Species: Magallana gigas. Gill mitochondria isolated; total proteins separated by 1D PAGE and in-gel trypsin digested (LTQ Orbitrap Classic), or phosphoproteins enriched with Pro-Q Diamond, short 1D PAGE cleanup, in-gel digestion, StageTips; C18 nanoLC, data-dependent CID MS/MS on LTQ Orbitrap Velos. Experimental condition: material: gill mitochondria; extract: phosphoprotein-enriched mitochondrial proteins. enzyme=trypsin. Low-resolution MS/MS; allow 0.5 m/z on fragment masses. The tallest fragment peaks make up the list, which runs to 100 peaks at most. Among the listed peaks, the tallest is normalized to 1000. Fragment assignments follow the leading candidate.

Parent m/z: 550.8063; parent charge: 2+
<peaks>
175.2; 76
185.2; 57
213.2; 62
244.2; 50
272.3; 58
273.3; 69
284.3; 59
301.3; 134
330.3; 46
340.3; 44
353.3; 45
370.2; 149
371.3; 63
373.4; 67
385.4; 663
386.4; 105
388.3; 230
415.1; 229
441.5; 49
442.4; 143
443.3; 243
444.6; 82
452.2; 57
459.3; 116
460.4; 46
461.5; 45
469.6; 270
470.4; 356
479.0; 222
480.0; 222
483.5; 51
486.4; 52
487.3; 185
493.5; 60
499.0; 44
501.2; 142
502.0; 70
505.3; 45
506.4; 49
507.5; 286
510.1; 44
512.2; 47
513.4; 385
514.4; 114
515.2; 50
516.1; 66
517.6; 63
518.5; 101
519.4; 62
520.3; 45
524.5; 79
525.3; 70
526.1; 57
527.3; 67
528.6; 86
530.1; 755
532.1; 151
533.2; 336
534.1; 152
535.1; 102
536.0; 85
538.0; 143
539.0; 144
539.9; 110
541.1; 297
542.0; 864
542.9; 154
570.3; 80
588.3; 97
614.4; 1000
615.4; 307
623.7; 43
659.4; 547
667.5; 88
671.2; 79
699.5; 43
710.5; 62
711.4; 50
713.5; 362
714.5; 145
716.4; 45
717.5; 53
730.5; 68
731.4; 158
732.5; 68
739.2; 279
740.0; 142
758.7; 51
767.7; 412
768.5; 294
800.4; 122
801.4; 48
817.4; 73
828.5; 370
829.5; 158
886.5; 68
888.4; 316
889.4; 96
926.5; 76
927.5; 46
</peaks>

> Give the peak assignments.
175.2 (y1 +R), 385.4 (y3 +PI), 513.4 (y4 +K), 614.4 (y5 +T), 713.5 (y6 +V), 828.5 (y7 +D), 479.0 (y8++ +Q), 507.5 (y9++ +G), 273.3 (b3 +SGQ), 388.3 (b4 +D), 487.3 (b5 +V), 588.3 (b6 +T), 716.4 (b7 +K), 926.5 (b9 +PI), 370.2 (b4-H2O), 570.3 (b6-H2O), 542.0 (parent-H2O++), 386.4 (y3 isotope), 514.4 (y4 isotope), 615.4 (y5 isotope), 714.5 (y6 isotope), 829.5 (y7 isotope), 927.5 (b9 isotope)

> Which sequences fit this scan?
SGQDVTKPIR
Confidence: 0.99

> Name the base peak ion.
Ion y5 is the peak at m/z 614.4: the last 5 residues (TKPIR), charge 1+.

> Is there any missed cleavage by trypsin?
There are none.

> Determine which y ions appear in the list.
y1, y3, y4, y5, y6, y7, y8 and y9.

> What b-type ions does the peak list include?
b3, b4, b5, b6, b7 and b9.